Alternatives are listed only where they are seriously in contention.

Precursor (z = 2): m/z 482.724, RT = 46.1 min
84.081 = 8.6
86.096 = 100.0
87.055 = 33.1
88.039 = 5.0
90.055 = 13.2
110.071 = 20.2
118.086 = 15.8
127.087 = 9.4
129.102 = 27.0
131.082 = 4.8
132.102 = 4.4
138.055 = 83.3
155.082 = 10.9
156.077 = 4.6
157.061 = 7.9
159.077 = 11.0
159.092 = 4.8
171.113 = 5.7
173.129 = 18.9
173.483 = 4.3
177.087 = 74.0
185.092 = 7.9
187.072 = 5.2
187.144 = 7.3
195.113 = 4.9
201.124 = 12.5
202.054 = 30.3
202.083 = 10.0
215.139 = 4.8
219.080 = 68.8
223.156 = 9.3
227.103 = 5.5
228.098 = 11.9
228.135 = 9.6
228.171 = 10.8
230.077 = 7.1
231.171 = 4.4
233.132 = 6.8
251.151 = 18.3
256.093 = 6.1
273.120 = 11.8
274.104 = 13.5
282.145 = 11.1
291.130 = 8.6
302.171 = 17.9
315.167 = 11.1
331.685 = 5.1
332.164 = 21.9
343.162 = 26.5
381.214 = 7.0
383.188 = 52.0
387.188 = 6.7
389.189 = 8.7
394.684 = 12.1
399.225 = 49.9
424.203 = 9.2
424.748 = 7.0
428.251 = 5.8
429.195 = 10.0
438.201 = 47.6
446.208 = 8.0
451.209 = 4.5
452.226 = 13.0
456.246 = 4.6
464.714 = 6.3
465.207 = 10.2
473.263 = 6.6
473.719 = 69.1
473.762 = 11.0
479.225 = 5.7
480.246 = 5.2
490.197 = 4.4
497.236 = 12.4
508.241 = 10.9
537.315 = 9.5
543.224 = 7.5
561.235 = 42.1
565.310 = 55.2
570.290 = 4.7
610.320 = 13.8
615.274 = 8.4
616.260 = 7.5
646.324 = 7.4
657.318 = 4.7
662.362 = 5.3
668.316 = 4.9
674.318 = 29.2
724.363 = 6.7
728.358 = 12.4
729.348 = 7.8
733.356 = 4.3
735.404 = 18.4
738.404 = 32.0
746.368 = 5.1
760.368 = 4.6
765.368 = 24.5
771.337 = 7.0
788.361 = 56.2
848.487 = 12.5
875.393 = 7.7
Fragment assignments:
y1 +A: 90.055
y2 +S: 177.087
y3 +N: 291.130
y8: 746.368
b2 +AM[Oxidation]: 219.080
b3 +L: 332.164
b4 +G: 389.189
b5 +G: 446.208
b6 +D: 561.235
b7 +L: 674.318
b8 +N: 788.361
b9 +S: 875.393
y2-H2O: 159.077
y3-H2O: 273.120
y3-NH3: 274.104
y4-NH3: 387.188
y7-H2O: 615.274
y7-NH3: 616.260
y8-H2O: 728.358
y8-NH3: 729.348
b2-CH4SO: 155.082
b6-CH4SO: 497.236
b6-H2O: 543.224
b7-CH4SO: 610.320
b8-CH4SO: 724.363
b8-NH3: 771.337
a7: 646.324
a8: 760.368
p-H2O 2+: 473.719
int. LGG: 228.135
int. GGD: 230.077
int. LNS: 315.167
int. DLN: 343.162
imm. L/I: 86.096
imm. N: 87.055
imm. D: 88.039
Candidate sequences:
  AM[Oxidation]LGGDLNSA - 99%
PTMs: oxidation on M2
Chemical formula: C38H65N11O16S
Calculated mass: 963.4331 Da
Bonds covered: 8 of 9
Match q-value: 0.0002
Protein match: Myocyte-specific enhancer factor 2D (MEF2D, Q14814)
Position in protein: 204-213
Neutral mass: 963.433 Da
Further peaks fit a co-eluting peptide: HLSNIPPSV, 2+, precursor 482.27. Ions: y1 118.086, b2 251.151, y3 302.171, y4 399.225, b4 452.226, b5 565.310, b6 662.362

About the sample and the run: The sample under study is from Homo sapiens. The sample: run type: fraction series; strain: SK-N-MC expressing HLA-A*02:01; material: cells; health: Ewing sarcoma; treatment: interferon gamma; dose: 100 IU/mL; time: 24 h; extract: HLA class I peptides (bb7.2 immunoprecipitation); fraction: 5. A protease was not used on the sample before the peptides were measured. Data were collected with HCD fragmentation on Orbitrap Fusion.